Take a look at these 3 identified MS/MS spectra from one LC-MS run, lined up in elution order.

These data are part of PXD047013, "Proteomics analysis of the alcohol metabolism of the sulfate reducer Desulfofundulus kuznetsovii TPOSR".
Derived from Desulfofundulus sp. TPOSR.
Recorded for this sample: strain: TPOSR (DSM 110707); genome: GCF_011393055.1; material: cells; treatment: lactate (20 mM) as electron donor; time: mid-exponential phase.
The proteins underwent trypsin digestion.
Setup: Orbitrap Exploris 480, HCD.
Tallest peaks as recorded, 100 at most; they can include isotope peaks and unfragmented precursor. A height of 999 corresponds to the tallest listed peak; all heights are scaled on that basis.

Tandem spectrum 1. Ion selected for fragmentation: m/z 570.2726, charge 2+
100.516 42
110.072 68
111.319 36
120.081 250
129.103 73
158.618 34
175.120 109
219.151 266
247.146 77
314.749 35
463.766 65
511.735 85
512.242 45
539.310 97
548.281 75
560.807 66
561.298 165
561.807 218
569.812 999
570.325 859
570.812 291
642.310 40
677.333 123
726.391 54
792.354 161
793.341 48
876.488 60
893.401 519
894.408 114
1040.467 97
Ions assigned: imm. F at 120.081 | y1 at 175.120 | a2 at 219.151 | b2 at 247.146 | y9-H2O++ at 511.735 | y9-H2O++ M+1 at 512.242 | y5 at 548.281 | y6 at 677.333 | y7 at 792.354 | y8 at 893.401 | y8 M+1 at 894.408 | y9 at 1040.467
Likeliest peptide: VFTDETNGTR (prob. 99%)

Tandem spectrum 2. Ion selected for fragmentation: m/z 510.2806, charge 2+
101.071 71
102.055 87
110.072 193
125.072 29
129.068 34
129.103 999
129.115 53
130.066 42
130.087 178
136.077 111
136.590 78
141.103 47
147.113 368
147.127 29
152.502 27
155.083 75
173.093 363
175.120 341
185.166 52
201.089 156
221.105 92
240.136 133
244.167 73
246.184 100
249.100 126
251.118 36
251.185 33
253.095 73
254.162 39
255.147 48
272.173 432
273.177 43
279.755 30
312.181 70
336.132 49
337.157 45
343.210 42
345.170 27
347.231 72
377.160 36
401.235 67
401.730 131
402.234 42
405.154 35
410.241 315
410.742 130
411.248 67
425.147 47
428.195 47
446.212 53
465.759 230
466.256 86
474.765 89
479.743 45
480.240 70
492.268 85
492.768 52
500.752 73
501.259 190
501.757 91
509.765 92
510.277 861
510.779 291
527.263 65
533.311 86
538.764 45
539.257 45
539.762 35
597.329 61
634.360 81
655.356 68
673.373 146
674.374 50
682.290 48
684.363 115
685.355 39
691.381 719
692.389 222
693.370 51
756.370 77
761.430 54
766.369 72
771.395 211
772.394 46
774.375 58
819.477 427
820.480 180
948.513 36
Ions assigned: imm. E at 102.055 | y1-H2O at 129.103 | y1-NH3 at 130.087 | y1 at 147.113 | a2 at 173.093 | b2 at 201.089 | y2 at 246.184 | y3 at 347.231 | y7-H2O++ at 401.235 | y7-NH3++ at 401.730 | y7-NH3++ M+1 at 402.234 | y7++ at 410.241 | y7++ M+1 at 410.742 | y8-H2O++ at 465.759 | y8++ at 474.765 | y4 at 533.311 | y5 at 634.360 | y6-H2O at 673.373 | y6-H2O M+1 at 674.374 | y6 at 691.381 | y6 M+1 at 692.389 | b7-H2O at 756.370 | b7 at 774.375 | y7 at 819.477 | y7 M+1 at 820.480 | y8 at 948.513
Likeliest peptide: AEKGTWTVK (prob. 99%)

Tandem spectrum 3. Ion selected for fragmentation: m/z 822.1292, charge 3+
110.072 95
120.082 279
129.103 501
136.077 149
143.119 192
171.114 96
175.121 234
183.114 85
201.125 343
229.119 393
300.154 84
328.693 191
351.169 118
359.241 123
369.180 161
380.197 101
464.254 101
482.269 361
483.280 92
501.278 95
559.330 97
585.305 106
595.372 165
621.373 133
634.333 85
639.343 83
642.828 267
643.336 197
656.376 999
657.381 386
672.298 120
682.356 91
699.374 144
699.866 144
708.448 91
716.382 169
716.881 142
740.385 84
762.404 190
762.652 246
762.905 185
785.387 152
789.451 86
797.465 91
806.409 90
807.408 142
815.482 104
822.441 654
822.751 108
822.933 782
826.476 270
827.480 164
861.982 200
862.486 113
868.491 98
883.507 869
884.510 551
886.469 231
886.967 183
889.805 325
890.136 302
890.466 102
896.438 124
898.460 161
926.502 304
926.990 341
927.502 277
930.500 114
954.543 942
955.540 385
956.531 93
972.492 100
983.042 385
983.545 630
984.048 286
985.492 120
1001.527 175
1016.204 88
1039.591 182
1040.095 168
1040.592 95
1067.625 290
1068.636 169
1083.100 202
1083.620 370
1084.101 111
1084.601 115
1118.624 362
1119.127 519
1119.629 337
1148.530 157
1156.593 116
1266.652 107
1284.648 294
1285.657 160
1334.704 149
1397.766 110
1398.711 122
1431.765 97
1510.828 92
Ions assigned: int(VA-CO) at 143.119 | int(VA) at 171.114 | y1 at 175.121 | a2 at 201.125 | b2 at 229.119 | b3 at 300.154 | y6++ at 328.693 | y3 at 359.241 | b4-H2O at 369.180 | b5-H2O at 482.269 | y5 at 559.330 | y6-NH3 at 639.343 | b11++ at 642.828 | y6 at 656.376 | y6 M+1 at 657.381 | b12++ at 699.374 | y15++ at 797.465 | y8 at 826.476 | y8 M+1 at 827.480 | y16++ at 861.982 | y16++ M+1 at 862.486 | y9 at 883.507 | y9 M+1 at 884.510 | y17++ at 926.502 | y10 at 954.543 | y10 M+1 at 955.540 | y18++ at 983.042 | y18++ M+1 at 983.545 | y18++ M+2 at 984.048 | y19++ at 1039.591 | y19++ M+1 at 1040.095 | y19++ M+2 at 1040.592 | y11 at 1067.625 | y11 M+1 at 1068.636 | y20++ at 1083.100 | y21++ at 1118.624 | y21++ M+1 at 1119.127 | y21++ M+2 at 1119.629 | b10 at 1156.593 | b11-H2O at 1266.652 | b11 at 1284.648 | b11 M+1 at 1285.657 | b13 at 1510.828
Likeliest peptide: EVASLIEEREQILAGGLPAEALR (prob. 90%)